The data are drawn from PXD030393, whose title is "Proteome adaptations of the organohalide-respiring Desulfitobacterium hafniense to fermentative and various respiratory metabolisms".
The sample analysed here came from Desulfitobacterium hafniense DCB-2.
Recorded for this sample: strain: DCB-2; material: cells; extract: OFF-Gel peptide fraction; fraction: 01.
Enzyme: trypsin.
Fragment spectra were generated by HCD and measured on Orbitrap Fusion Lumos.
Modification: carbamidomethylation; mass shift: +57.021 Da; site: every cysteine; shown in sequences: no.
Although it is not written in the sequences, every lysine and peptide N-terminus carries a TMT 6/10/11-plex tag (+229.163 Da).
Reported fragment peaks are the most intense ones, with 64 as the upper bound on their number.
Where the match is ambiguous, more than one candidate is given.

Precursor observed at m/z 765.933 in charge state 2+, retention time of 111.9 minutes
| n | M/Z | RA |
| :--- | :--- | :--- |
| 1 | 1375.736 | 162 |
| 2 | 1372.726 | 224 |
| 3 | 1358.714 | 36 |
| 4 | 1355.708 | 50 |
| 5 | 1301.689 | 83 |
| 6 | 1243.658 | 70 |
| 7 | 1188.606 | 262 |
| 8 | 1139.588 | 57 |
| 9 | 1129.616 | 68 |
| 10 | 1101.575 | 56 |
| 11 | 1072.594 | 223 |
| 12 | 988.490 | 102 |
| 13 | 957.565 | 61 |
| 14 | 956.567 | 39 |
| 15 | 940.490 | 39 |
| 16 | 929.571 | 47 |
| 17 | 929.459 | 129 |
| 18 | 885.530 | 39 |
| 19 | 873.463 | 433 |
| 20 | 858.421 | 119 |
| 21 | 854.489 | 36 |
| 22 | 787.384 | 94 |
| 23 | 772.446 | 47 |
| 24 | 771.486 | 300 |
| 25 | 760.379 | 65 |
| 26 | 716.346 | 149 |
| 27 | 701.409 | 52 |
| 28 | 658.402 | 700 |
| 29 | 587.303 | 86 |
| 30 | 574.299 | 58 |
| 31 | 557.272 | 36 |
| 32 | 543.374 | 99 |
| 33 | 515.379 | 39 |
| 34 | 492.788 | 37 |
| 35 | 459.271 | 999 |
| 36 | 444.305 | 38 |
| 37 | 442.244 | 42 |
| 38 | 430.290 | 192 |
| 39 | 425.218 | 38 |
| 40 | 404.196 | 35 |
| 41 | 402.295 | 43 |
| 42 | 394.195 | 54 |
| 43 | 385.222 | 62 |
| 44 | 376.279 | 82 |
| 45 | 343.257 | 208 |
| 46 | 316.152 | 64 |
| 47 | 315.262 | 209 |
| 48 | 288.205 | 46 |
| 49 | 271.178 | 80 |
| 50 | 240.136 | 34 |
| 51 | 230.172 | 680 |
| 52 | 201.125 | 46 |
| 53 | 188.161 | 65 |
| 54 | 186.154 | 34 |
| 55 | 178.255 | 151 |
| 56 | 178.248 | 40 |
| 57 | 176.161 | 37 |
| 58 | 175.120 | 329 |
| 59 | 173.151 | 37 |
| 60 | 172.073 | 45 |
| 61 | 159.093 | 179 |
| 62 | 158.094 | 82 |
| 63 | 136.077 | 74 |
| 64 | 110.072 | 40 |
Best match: LSLDLWDGNLR [very high]
Modified residues: only the fixed ones
Elemental formula: C66[13C]4H112N17[15N]O20
Calculated mass: 1529.8405 Da
Intensity explained: 73%
Cleavages seen: 10 of 10
Protein: GCN5-related N-acetyltransferase (Dhaf_2807, B8FXB2)
Protein positions: 124-134
Organism: Desulfitobacterium hafniense
Precursor neutral mass: 1529.851 Da
Order not shown by the fragments: none
Fragment matches:
175.120  y1 +R
288.205  y2 +L
459.271  y4 +GN
574.299  y5 +D
760.379  y6 +W
873.463  y7 +L
988.490  y8 +D
1101.575  y9 +L
1188.606  y10 +S
343.257  b1 +L
430.290  b2 +S
543.374  b3 +L
658.402  b4 +D
771.486  b5 +L
957.565  b6 +W
1072.594  b7 +D
1129.616  b8 +G
1243.658  b9 +N
158.094  y1-17
271.178  y2-17
385.222  y3-17
442.244  y4-17
557.272  y5-17
315.262  a1
402.295  a2
515.379  a3
929.571  a6
172.073  internal GN
201.125  internal SL
316.152  internal SLD
159.093  W immonium
230.172  whole tag
Probably co-isolated: GNADEAAAILAQAESVIHER/3 at m/z 765.41, with b4 587.303, b5 716.346, b6 787.384, b7 858.421, b8 929.459, y8 940.490, y10 1139.588